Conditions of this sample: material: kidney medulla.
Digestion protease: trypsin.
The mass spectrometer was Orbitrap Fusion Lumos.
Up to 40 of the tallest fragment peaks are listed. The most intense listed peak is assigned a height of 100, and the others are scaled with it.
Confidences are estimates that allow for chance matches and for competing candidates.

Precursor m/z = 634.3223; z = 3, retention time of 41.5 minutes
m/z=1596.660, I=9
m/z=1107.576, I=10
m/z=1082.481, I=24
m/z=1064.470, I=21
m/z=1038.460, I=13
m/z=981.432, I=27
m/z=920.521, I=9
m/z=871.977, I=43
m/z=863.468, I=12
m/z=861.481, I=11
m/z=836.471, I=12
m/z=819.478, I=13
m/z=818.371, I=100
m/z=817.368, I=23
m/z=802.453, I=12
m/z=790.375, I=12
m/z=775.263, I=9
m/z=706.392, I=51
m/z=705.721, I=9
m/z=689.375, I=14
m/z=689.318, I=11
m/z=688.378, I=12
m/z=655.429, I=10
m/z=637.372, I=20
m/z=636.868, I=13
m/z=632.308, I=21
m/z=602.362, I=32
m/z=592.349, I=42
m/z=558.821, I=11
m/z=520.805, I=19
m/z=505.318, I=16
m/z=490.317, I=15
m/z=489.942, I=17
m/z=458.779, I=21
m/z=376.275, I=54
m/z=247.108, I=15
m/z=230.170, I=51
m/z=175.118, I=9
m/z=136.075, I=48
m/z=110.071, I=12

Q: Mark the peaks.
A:
376.275 → y1
505.318 → y2
592.349 → y3
706.392 → y4
819.478 → y5
920.521 → y6
632.308 → b4
818.371 → b6
981.432 → b7
1082.481 → b8
688.378 → y4-H2O
802.453 → y5-NH3
1064.470 → b8-H2O
790.375 → a6
136.075 → imm Y
230.170 → tag ion

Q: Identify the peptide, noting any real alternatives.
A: {"[+229.1629]-TEGDGEYTLNSEK[+229.1629]": "near certain, 99%"}

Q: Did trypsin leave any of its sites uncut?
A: None were missed.

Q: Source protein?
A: Haptoglobin (E3UTY9), residues 60 to 72 (not unique: other genes encoding it, 1).

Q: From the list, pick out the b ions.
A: b4, b6, b7 and b8.

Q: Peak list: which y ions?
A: y1, y2, y3, y4, y5 and y6.